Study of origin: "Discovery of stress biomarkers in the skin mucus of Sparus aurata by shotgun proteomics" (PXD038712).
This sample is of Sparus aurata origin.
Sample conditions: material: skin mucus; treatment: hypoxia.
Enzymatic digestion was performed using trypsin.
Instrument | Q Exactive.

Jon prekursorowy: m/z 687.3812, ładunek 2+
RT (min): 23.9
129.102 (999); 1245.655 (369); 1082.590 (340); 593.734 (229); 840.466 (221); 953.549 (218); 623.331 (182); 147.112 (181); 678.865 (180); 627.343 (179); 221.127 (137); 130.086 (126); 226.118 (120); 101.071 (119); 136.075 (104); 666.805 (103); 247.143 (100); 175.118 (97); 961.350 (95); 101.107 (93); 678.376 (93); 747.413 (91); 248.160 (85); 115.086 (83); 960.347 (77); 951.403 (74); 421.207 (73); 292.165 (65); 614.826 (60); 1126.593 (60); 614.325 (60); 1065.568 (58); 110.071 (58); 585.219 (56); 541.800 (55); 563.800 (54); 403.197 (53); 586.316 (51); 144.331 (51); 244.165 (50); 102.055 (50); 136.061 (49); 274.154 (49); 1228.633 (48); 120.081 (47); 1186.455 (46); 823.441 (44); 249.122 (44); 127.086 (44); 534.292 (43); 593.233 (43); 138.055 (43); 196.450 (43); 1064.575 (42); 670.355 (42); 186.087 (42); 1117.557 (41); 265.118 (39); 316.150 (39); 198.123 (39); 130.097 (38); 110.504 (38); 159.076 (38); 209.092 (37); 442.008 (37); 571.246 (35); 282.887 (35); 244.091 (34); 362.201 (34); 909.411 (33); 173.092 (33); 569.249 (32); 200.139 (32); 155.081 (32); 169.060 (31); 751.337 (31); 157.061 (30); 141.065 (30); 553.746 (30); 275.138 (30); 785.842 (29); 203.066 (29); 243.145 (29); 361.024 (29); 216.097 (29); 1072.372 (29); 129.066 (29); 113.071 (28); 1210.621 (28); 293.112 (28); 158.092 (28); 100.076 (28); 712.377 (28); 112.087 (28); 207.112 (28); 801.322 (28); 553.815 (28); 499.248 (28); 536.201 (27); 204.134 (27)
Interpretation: KYELGRPPANTK
Chance of being right: 99%
Also possible: nothing close
PTMs: none | Monoisotopic mass: 1372.7463 Da | Share of listed intensity explained: 60% | Backbone bonds with an ion: 8 of 11 | From protein: 40S ribosomal protein S8 (RPS8, A0A671WHK1) | Protein's organism: Sparus aurata | Observed mass: 1372.748 Da
Interpreted peaks:
mz,ion
129.102,y1-H2O
1245.655,y11
1082.590,y10
840.466,y8
953.549,y9
623.331,y11^2
147.112,y1
678.865,prec-NH3^2
627.343,y6
130.086,y1-NH3
136.075,imm. Y
101.107,a1
678.376,prec-H2O^2
747.413,b6
248.160,y2
421.207,b3
292.165,b2
614.826,b11^2 isotope
1126.593,b10
614.325,b11^2
1065.568,y10-NH3
541.800,y10^2
563.800,b10^2
403.197,b3-H2O
102.055,imm. E
274.154,b2-H2O
1228.633,y11-NH3
823.441,y8-NH3
534.292,b4
1064.575,y10-H2O
186.087,internal AN
265.118,internal YE-CO
362.201,y3
275.138,b2-NH3
216.097,internal NT
1210.621,b11-NH3
293.112,internal YE
158.092,internal AN-CO
112.087,imm. R-NH3